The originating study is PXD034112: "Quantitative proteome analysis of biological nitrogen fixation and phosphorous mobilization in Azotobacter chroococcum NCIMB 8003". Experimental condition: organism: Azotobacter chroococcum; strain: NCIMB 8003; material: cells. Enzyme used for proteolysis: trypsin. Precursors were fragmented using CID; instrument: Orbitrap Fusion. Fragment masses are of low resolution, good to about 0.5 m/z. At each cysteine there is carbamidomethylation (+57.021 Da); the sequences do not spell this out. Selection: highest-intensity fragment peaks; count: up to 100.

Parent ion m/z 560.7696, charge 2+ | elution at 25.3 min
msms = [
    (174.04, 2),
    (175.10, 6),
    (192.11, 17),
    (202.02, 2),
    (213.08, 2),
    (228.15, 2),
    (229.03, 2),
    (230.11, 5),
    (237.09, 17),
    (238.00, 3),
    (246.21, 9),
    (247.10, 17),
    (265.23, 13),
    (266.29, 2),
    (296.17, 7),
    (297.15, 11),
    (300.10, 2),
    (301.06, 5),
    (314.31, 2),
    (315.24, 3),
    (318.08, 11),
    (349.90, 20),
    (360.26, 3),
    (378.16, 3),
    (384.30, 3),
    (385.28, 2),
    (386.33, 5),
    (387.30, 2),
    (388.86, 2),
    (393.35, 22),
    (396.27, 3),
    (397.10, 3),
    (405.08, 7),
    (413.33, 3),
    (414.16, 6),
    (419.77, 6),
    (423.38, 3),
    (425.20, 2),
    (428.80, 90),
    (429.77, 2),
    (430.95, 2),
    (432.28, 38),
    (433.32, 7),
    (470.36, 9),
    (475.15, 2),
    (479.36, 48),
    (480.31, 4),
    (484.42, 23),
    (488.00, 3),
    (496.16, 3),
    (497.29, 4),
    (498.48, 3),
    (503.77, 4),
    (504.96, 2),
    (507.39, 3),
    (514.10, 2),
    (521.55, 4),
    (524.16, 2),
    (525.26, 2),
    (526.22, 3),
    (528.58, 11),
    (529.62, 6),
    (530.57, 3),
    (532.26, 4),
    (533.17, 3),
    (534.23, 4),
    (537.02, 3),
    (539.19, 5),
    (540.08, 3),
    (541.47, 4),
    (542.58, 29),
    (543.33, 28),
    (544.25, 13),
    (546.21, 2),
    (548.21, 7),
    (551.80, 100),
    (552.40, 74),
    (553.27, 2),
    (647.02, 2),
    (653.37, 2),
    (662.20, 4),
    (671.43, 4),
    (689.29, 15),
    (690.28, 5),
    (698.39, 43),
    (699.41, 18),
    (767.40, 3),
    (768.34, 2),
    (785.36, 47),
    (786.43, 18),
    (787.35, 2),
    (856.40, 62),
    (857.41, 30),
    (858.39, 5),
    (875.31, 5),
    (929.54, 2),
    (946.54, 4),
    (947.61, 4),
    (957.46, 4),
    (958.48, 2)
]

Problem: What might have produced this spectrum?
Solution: YTASHEWAR (99%)

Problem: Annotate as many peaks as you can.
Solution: 175.10 (y1) | 246.21 (y2) | 432.28 (y3) | 698.39 (y5) | 349.90 (y5^2) | 785.36 (y6) | 393.35 (y6^2) | 856.40 (y7) | 428.80 (y7^2) | 957.46 (y8) | 479.36 (y8^2) | 265.23 (b2) | 689.29 (b6) | 875.31 (b7) | 228.15 (y2-H2O) | 767.40 (y6-H2O) | 470.36 (y8-H2O^2) | 247.10 (b2-H2O) | 318.08 (b3-H2O) | 237.09 (a2) | 551.80 (parent-H2O^2) | 433.32 (y3 13C) | 690.28 (b6 13C) | 699.41 (y5 13C) | 786.43 (y6 13C) | 958.48 (y8 13C)

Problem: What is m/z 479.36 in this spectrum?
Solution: The annotation at m/z 479.36 is y8^2, which stands for the last 8 residues (TASHEWAR), charge 2+.